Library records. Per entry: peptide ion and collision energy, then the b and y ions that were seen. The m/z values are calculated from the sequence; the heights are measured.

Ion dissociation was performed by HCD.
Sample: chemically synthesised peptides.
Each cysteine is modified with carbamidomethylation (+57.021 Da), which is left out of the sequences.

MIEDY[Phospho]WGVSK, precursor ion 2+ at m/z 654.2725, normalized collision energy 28
147.113	5	y1
234.145	31	y2
245.132	65	b2
333.213	7	y3
374.174	8	b3
390.235	26	y4
489.201	3	b4
532.210	7	y8(2+)
576.314	21	y5
588.752	20	y9(2+)
732.231	3	b5
819.344	25	y6
934.371	69	y7
975.332	1	b7
1063.413	100	y8
1074.400	2	b8
1176.497	28	y9

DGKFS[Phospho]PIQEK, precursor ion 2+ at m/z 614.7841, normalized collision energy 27
147.113	4	y1
276.155	3	y2
301.151	4	b3
404.214	4	y3
448.219	3	b4
528.760	3	y8(2+)
557.271	10	y9(2+)
614.351	100	y5
781.349	4	y6
825.354	3	b7
928.418	5	y7
1082.455	2	b9

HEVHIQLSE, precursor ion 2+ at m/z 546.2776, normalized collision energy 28
148.060	8	y1
235.092	20	y2
267.109	6	b2
308.664	2	b5(2+)
348.177	10	y3
366.177	3	b3
372.693	100	b6(2+)
429.235	59	b7(2+)
472.751	34	b8(2+)
476.235	6	y4
503.236	17	b4
616.320	20	b5
744.379	26	b6
825.446	4	y7
857.463	14	b7
954.489	4	y8

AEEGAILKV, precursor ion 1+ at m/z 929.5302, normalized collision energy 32
201.087	18	b2
246.181	35	y2
330.130	9	b3
359.265	26	y3
387.151	15	b4
458.188	100	b5
472.349	12	y4
543.386	4	y5
571.272	58	b6
600.408	10	y6
684.356	19	b7
729.451	13	y7
812.451	4	b8

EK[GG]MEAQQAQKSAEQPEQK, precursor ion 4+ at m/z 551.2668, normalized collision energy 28
147.113	5	y1
251.137	19	y4(2+)
275.171	12	y2
315.166	3	y5(2+)
352.158	5	b5(2+)
372.188	10	b2
404.214	4	y3
416.187	10	b6(2+)
457.900	2	y12(3+)
480.216	7	b7(2+)
500.586	1	y13(3+)
501.267	100	y4
503.228	4	b3
515.735	2	b8(2+)
522.770	11	y9(2+)
524.266	1	y14(3+)
525.247	1	b13(3+)
586.799	13	y10(2+)
610.960	2	y16(3+)
622.318	73	y11(2+)
629.325	9	y5
632.271	8	b4
686.347	63	y12(2+)
691.672	2	y17(3+)
703.308	22	b5
722.846	6	b12(2+)
750.376	6	y13(2+)
758.368	8	y6
785.895	5	y14(2+)
787.367	14	b13(2+)
829.405	6	y7
831.367	12	b6
850.416	2	y15(2+)
851.397	3	b14(2+)
916.437	17	y8
959.425	2	b7
1044.532	5	y9
1158.521	1	b9

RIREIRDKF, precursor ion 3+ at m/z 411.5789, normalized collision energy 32
166.086	88	y1
213.650	35	b3(2+)
270.192	12	b2
278.172	30	b4(2+)
294.181	56	y2
334.714	5	b5(2+)
339.700	16	y5(2+)
409.208	5	y3
412.764	30	b6(2+)
470.278	100	b7(2+)
482.272	5	y7(2+)
534.325	12	b8(2+)
538.814	14	y8(2+)
565.309	9	y4
668.420	5	b5
678.393	19	y5
807.436	16	y6

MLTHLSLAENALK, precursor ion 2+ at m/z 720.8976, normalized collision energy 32
147.113	37	y1
245.132	23	b2
260.197	23	y2
331.234	6	y3
346.180	4	b3
445.277	15	y4
483.238	23	b4
498.763	5	b9(2+)
548.311	49	y10(2+)
555.784	8	b10(2+)
574.320	15	y5
591.303	14	b11(2+)
596.323	24	b5
598.835	28	y11(2+)
645.357	14	y6
683.354	13	b6
758.441	20	y7
796.439	6	b7
845.473	100	y8
867.476	13	b8
958.557	60	y9
996.518	25	b9
1095.616	19	y10
1110.561	14	b10
1181.598	38	b11
1196.663	22	y11
1294.682	5	b12